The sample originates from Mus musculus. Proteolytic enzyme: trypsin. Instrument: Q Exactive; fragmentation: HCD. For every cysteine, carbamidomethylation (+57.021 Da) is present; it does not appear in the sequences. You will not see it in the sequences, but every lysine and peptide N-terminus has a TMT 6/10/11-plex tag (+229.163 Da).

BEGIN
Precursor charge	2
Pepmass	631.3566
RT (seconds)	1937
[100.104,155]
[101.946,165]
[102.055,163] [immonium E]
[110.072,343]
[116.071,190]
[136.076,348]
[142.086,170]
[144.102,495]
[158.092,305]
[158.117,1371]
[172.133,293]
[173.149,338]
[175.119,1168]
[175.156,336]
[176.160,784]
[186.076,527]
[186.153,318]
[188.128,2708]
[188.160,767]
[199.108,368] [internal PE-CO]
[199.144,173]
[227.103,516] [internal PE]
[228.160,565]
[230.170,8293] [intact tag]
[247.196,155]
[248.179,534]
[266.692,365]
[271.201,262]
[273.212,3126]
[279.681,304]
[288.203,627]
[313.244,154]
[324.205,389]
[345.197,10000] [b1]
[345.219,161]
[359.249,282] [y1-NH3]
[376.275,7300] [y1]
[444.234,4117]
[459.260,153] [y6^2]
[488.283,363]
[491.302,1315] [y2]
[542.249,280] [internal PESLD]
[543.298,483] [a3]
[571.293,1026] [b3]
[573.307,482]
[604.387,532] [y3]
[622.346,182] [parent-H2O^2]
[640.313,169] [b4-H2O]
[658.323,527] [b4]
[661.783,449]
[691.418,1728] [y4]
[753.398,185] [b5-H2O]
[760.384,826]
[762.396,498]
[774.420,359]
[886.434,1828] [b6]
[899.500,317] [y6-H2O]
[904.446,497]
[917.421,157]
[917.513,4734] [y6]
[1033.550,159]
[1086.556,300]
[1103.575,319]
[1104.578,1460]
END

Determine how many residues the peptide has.
7 residues long.

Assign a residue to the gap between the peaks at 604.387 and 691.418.
Gap: 87.031 | Match: serine (S) | Residue mass: 87.032

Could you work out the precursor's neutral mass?
Result 1260.699 Da; calc: (m/z − 1.00728) × 2.

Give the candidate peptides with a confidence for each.
* DPESLDK, probability 95%